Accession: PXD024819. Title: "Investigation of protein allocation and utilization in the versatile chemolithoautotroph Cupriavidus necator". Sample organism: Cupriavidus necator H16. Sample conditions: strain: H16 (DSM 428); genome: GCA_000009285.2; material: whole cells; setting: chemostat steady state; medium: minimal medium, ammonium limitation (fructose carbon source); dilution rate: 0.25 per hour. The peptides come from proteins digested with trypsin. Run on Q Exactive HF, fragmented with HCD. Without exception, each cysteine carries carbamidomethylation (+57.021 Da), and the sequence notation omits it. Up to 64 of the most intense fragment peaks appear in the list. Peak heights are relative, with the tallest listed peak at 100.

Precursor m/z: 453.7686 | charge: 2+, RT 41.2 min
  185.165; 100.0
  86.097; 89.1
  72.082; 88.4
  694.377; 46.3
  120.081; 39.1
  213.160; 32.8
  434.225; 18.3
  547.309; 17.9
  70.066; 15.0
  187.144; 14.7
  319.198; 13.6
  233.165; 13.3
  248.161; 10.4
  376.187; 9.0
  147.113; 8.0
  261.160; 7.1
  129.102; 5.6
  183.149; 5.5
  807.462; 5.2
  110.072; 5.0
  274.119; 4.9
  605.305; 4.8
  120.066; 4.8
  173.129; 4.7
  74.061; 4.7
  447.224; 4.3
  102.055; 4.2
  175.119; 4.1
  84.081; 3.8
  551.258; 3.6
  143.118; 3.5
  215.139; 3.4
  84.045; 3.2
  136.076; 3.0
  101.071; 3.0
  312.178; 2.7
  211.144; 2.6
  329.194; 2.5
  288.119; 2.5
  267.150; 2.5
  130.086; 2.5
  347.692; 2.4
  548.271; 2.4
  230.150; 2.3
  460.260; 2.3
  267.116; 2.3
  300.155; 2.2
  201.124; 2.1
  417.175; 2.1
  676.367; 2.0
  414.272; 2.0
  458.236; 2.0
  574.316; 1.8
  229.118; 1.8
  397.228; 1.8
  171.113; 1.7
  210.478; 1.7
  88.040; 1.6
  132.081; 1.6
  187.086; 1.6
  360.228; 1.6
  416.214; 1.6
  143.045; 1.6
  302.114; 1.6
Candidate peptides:
#1 VLFIDATK	very high
Modifications: none | Elemental formula: C43H71N9O12 | Intensity explained: 81% | Bond coverage: 7 of 7 | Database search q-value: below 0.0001 | Protein: Hydrogenase maturation protease (hoxW, Q79IP0) | Location: 74-81 | Species: Cupriavidus necator
Identified fragments: immonium V at 72.082; immonium T at 74.061; immonium K-17 at 84.081; immonium L/I at 86.097; immonium D at 88.040; immonium F at 120.081; y1-18 at 129.102; y1-17 at 130.086; y1 at 147.113; a2 at 185.165; ID-28 internal at 201.124; b2 at 213.160; ID internal at 229.118; y2-18 at 230.150; LF-28 internal at 233.165; y2 at 248.161; LF internal at 261.160; DAT internal at 288.119; IDA internal at 300.155; y3 at 319.198; y6^2 at 347.692; b3 at 360.228; FID internal at 376.187; y4-18 at 416.214; y4 at 434.225; FIDA internal at 447.224; y5 at 547.309; y6-18 at 676.367; y6 at 694.377; y7 at 807.462